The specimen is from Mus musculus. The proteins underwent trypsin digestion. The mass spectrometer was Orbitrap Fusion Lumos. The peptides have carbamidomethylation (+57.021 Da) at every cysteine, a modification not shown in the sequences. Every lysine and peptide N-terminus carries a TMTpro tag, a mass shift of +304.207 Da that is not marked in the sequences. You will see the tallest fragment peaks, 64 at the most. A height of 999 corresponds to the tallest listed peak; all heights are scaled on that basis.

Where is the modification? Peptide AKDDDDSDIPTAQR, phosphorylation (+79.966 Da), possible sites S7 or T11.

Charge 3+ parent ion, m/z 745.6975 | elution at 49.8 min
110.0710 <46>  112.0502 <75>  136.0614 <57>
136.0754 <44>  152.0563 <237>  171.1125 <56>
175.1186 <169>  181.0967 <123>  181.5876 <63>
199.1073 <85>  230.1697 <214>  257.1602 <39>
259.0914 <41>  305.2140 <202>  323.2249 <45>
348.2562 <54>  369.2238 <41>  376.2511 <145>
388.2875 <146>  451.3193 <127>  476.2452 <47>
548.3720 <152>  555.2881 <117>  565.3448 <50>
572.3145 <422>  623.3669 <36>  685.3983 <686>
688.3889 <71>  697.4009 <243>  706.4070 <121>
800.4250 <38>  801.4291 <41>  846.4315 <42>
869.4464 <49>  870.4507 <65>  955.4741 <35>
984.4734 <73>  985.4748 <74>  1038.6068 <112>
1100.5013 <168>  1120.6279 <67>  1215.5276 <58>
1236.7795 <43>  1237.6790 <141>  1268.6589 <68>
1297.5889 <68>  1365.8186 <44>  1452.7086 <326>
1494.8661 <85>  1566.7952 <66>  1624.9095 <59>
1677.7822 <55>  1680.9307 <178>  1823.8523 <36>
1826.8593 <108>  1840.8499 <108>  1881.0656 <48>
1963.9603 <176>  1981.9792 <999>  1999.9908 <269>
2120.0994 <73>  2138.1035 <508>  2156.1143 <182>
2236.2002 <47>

The evidence from y5 at 572.3145, y6 at 685.3983 and y7 at 800.4250 fits S7 and not T11. The site is S7: AKDDDDS[Phospho]DIPTAQR.

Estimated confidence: 99%
Assignments:
mz,ion
175.1186,y1
305.2140,cleaved tag
348.2562,a1
376.2511,b1
555.2881,y5-NH3
572.3145,y5
685.3983,y6
800.4250,y7
869.4464,y8-H3PO4
984.4734,y9-H3PO4
985.4748,y9-H3PO4 iso1
1038.6068,b4
1268.6589,b6
1452.7086,b8-H3PO4